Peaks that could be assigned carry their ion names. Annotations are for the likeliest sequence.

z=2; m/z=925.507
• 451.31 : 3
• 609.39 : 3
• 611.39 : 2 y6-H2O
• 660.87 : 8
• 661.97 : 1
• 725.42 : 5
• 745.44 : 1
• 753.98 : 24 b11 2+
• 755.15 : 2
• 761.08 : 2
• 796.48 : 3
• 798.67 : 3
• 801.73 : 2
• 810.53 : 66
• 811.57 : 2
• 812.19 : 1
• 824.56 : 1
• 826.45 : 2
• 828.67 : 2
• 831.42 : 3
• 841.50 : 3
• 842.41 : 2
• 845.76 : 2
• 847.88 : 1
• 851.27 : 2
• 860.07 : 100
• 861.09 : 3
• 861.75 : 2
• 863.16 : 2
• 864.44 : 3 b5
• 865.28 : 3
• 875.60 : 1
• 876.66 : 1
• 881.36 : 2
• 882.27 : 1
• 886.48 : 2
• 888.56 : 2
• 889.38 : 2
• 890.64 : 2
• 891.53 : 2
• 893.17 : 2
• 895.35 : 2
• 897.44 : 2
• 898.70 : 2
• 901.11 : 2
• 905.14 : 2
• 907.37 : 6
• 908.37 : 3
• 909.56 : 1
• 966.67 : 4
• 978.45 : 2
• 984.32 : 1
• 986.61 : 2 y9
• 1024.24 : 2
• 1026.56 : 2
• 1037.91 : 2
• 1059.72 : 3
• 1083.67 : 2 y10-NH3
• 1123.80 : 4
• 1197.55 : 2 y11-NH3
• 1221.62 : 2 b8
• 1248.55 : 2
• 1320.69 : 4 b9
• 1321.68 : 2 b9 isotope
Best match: [TMTpro]-FALNNPEMVEGLVL (highly likely)
Modified residues: a TMTpro tag on the N-terminus
Matched intensity: 13%
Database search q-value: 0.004
Species: Homo sapiens

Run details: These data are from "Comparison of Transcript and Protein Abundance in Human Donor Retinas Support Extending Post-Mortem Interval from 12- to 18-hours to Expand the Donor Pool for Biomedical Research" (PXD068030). The biological material was derived from Homo sapiens. Digestion was done with trypsin. Fragment spectra were generated by CID and measured on Orbitrap Eclipse. The fragment scans are low resolution (about ±0.5 m/z).